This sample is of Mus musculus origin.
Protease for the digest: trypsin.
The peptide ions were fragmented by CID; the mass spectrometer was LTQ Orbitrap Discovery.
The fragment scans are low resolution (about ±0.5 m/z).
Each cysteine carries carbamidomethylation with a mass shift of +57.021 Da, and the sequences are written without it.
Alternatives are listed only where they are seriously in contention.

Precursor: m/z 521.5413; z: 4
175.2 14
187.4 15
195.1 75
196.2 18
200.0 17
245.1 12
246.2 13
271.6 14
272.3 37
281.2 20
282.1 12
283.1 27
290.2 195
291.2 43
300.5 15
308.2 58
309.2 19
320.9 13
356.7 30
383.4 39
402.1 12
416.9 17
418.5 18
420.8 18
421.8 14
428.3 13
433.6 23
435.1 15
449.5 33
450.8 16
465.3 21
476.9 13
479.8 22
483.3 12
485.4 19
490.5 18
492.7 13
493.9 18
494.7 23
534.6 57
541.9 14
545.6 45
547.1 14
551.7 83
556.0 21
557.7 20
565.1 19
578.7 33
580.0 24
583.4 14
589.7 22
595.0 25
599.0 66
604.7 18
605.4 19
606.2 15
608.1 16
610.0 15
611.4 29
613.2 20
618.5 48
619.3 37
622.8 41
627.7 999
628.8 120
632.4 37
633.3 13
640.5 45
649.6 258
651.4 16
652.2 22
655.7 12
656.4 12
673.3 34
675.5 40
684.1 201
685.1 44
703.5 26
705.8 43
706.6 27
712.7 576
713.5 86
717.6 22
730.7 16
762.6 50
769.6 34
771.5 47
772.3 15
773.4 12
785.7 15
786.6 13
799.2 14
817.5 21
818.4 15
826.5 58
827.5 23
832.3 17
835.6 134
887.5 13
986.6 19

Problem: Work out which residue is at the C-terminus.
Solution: Arginine, symbol R.

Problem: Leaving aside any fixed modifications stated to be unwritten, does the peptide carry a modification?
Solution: Nope.

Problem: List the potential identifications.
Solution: AKTIQMLTEAVKEGSLHAR (0.99)

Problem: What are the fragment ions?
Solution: y15-18^3+ or y15-17^3+ at 551.7, y11^2+ at 599.0, y12^2+ at 649.6, b6 at 673.3, y14^2+ at 771.5, y15^2+ at 835.6

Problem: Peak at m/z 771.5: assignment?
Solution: m/z 771.5 is due to y14^2+, that is, the last 14 residues (MLTEAVKEGSLHAR), charge 2+.

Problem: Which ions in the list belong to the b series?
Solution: b6.

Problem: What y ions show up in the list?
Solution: y11, y12, y14 and y15.